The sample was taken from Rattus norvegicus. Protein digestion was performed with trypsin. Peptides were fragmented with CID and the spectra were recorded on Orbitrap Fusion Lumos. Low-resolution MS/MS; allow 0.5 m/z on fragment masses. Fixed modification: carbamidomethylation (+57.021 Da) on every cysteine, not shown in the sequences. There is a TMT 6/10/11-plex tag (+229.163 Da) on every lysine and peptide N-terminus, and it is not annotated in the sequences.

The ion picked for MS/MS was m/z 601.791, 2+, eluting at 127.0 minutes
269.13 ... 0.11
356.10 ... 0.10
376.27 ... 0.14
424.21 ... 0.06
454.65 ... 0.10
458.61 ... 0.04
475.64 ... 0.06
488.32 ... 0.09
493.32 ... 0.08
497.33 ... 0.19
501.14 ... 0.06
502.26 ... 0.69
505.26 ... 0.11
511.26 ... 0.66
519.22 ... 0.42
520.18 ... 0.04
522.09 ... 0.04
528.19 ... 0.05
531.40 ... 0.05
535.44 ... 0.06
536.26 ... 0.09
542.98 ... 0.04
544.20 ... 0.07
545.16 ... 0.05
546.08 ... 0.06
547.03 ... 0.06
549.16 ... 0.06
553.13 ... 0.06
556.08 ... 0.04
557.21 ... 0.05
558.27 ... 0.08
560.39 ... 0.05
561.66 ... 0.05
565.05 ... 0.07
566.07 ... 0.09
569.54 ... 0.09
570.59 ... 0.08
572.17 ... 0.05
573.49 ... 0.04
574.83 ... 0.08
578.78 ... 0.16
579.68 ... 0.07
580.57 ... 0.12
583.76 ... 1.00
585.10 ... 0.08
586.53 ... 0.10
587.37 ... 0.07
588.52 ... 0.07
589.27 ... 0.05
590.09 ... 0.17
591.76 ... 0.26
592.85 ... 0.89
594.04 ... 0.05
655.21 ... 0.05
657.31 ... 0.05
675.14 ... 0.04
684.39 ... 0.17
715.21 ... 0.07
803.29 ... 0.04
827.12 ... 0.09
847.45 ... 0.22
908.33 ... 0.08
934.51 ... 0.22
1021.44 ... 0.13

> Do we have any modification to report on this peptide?
None to report.

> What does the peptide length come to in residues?
Length: 8 residues.

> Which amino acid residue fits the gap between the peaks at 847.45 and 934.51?
The observed gap, 87.06, agrees with the residue mass of serine (S), 87.03.

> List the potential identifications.
EEPVYSSY
Confidence: 99%
Could also be: none in contention

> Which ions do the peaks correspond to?
y2 (269.13); y3 (356.10); b2 (488.32); y4-H2O (501.14); y4 (519.22); y4 isotope (520.18); precursor-H2O++ (592.85); b4 (684.39); b5 (847.45); b6 (934.51); b7 (1021.44)

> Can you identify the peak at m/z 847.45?
Peak m/z 847.45 -> b5: the first 5 residues (EEPVY), charge 1+.

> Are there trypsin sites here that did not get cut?
None present.